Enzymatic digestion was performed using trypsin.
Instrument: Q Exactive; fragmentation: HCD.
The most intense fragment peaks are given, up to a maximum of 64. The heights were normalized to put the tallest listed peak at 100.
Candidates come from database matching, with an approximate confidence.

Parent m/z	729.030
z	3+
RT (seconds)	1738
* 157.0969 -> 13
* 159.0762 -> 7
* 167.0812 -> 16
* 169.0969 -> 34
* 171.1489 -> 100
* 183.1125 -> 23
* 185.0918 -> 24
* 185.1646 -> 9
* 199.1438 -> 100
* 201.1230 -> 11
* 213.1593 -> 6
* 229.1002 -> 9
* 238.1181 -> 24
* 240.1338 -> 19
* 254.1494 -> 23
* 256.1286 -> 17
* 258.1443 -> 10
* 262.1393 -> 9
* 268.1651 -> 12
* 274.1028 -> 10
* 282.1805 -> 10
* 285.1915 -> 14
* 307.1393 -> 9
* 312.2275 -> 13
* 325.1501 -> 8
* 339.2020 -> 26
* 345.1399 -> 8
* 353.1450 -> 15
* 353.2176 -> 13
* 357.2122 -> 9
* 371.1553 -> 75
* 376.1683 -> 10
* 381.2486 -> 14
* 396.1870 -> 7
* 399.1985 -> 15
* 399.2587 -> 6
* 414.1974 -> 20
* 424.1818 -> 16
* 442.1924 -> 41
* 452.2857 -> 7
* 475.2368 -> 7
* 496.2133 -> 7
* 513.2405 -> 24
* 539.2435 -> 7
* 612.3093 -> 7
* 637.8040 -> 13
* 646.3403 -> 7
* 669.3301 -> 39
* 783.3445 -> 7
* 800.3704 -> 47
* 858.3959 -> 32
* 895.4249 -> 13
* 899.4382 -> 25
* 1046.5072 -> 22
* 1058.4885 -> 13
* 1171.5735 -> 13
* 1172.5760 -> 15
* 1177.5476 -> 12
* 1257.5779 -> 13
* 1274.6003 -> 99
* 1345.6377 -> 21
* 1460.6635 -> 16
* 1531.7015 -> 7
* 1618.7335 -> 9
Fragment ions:
m/z 262.1393: y2
m/z 399.1985: y3
m/z 513.2405: y4
m/z 612.3093: y5
m/z 669.3301: y6
m/z 800.3704: y7
m/z 899.4382: y8
m/z 1046.5072: y9
m/z 1177.5476: y10
m/z 1274.6003: y11
m/z 637.8040: y11²⁺
m/z 1345.6377: y12
m/z 1460.6635: y13
m/z 1531.7015: y14
m/z 1618.7335: y15
m/z 858.3959: y16²⁺
m/z 199.1438: b2
m/z 312.2275: b3
m/z 399.2587: b4
m/z 496.2133: y4-NH3
m/z 783.3445: y7-NH3
m/z 1257.5779: y11-NH3
m/z 381.2486: b4-H2O
m/z 452.2857: b5-H2O
m/z 171.1489: a2
m/z 157.0969: int. GV
m/z 159.0762: int. SA
m/z 167.0812: int. PS-H2O
m/z 169.0969: int. AP
m/z 183.1125: int. IS-H2O
m/z 185.0918: int. PS
m/z 185.1646: int. VI-CO
m/z 201.1230: int. IS
m/z 213.1593: int. VI
m/z 229.1002: int. PM
m/z 238.1181: int. SAP-H2O
m/z 256.1286: int. SAP
m/z 274.1028: int. SAD
m/z 345.1399: int. SADA
m/z 371.1553: int. PSAD
m/z 376.1683: int. PMF
m/z 442.1924: int. PSADA
m/z 475.2368: int. PMFV
m/z 539.2435: int. PSADAP
Rank 1: VVISAPSADAPMFVMGVNHDK (firm, 99%)
Modified residues: none; Calculated mass: 2184.0707 Da; Share of listed intensity explained: 79%; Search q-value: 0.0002; From protein: Glyceraldehyde-3-phosphate dehydrogenase (Cthe_0137, A3DBP9); Residues: 118-138; Species: Acetivibrio thermocellus; Neutral mass: 2184.068 Da; Order taken from the database: D20-K21